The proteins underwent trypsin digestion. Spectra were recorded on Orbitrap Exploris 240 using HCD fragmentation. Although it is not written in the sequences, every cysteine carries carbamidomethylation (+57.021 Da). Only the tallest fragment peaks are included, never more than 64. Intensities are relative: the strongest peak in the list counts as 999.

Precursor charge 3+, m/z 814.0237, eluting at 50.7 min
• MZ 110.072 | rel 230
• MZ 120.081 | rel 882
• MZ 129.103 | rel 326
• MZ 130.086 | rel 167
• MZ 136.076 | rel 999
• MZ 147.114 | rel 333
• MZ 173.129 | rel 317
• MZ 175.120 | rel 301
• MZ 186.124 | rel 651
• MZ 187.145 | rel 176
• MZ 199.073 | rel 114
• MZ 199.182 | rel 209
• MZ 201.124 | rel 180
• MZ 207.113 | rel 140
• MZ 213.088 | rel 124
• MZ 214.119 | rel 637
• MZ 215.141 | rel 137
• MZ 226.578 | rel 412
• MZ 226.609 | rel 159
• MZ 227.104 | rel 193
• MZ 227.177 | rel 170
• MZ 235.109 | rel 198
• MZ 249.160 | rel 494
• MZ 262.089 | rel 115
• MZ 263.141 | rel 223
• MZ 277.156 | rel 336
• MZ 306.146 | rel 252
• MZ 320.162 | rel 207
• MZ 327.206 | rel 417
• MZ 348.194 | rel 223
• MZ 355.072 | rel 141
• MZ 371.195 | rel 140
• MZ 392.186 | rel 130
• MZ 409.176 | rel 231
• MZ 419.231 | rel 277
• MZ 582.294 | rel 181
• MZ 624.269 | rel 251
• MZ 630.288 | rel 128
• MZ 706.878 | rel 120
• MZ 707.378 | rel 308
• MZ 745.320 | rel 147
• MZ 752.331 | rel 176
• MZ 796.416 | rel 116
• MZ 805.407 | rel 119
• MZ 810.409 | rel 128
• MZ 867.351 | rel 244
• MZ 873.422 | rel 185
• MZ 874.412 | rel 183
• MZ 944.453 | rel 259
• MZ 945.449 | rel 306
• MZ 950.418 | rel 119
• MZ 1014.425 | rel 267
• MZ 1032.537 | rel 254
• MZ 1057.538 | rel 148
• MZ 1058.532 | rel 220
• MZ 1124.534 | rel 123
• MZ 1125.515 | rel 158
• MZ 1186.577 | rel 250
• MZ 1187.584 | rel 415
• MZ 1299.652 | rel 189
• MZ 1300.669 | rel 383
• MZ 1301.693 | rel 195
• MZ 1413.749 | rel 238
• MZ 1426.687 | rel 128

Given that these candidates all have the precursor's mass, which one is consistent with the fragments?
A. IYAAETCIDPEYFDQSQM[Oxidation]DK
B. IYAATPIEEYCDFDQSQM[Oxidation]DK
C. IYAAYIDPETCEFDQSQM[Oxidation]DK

Option C: IYAAYIDPETCEFDQSQM[Oxidation]DK. For the b and y ions, the match counts are 9 for A, 9 for B and 11 for C.

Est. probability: 99%
Ions assigned:
147.114 → y1
409.176 → y3
624.269 → y5
752.331 → y6
867.351 → y7
1014.425 → y8
277.156 → b2
348.194 → b3
419.231 → b4
582.294 → b5
810.409 → b7
129.103 → y1-H2O
130.086 → y1-NH3
249.160 → a2
306.146 → int(YAA)
392.186 → int(YID)
120.081 → imm(F)
136.076 → imm(Y)